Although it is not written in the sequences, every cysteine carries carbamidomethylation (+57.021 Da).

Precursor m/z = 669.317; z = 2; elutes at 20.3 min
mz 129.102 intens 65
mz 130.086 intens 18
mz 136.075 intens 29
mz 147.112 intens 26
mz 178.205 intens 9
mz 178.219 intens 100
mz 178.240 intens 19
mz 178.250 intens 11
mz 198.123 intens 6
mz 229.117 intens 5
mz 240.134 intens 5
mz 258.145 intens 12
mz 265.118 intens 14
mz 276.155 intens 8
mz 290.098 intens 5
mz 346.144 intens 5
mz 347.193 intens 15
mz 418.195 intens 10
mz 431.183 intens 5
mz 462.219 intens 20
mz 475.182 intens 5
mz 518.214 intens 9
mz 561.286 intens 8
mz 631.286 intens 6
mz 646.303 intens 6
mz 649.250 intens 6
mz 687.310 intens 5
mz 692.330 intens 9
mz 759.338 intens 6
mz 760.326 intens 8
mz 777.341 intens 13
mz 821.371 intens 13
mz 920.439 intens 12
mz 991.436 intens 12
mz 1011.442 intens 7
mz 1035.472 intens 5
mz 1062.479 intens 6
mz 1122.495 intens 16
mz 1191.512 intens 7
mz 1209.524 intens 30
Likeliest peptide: KSSDVEMVDAEK
ID confidence: 0.99
Elemental formula: C54H92N14O23S
Theoretical neutral mass: 1336.6180 Da
Cleavages seen: 11 of 11
Neutral mass: 1336.619 Da
Residues the ladder does not order: none
Explained peaks: 129.102 [y1-H2O], 130.086 [y1-NH3], 147.112 [y1], 198.123 [b2-H2O], 229.117 [internal VE], 258.145 [y2-H2O], 276.155 [y2], 290.098 [internal SSD], 346.144 [internal MVD], 347.193 [y3], 418.195 [b4], 462.219 [y4], 475.182 [internal DVEM], 561.286 [y5], 646.303 [b6], 692.330 [y6], 759.338 [b7-H2O], 760.326 [b7-NH3], 777.341 [b7], 821.371 [y7], 920.439 [y8], 991.436 [b9], 1035.472 [y9], 1062.479 [b10], 1122.495 [y10], 1191.512 [b11], 1209.524 [y11]

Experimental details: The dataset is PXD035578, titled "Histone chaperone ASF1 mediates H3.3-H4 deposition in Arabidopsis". Sampled organism(s): Arabidopsis thaliana. Co-immunoprecipitation of epitope-tagged ASF1 from young inflorescences; urea digestion with Lys-C and trypsin; C18 desalting; 140 min nano-LC gradient on an in-house ReproSil C18 column; Orbitrap Fusion/Lumos MS/MS. Sample conditions: strain: Col-0; method: IP-MS, 140 min gradient, Orbitrap. Digestion: trypsin. The fragmentation method was HCD.